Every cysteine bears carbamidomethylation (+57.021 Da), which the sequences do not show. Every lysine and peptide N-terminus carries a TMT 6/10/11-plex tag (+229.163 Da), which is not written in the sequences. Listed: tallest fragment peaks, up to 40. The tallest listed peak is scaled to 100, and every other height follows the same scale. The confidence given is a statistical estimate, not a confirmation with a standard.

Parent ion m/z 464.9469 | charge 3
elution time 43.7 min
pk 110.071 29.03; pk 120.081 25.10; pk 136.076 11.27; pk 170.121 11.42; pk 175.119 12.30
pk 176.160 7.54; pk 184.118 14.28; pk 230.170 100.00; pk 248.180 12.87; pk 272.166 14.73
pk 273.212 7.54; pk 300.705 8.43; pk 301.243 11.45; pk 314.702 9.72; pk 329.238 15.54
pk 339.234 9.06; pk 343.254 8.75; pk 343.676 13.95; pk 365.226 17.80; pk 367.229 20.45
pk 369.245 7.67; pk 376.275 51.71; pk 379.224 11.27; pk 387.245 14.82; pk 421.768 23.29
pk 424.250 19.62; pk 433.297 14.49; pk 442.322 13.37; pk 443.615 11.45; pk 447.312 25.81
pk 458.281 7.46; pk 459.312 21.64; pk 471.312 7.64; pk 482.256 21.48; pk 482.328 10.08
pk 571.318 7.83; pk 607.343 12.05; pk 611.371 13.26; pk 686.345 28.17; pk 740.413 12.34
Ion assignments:
tag ion: 230.170
b3²⁺: 314.702
y1: 376.275
b4²⁺: 379.224
prec-CH4SO³⁺: 443.615
y2-CH4SO: 459.312
b2-NH3: 482.328
b3-NH3: 611.371
b4-NH3: 740.413
Possible identities:
1. RLEEIM(+15.99)K (70%)
2. RLEELM(+15.99)K (30%)
Measured neutral mass: 1391.819 Da

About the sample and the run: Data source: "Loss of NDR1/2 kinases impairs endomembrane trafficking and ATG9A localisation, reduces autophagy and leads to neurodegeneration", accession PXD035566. The sample derives from Mus musculus. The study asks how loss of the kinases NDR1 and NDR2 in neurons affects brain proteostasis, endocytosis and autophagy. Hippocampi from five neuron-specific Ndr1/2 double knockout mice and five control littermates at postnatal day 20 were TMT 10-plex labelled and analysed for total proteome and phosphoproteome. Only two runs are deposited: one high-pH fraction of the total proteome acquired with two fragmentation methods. Conditions of this sample: strain: C57BL/6J background; material: hippocampus; time: postnatal day 20; extract: total proteome (phospho-enrichment flow-through), high-pH reversed-phase fraction; tmt mix: 5 control and 5 Ndr1/2 double knockout hippocampi; fraction: high-pH fraction 4. The protease used was trypsin. Which instrument and fragmentation? Orbitrap Eclipse and HCD.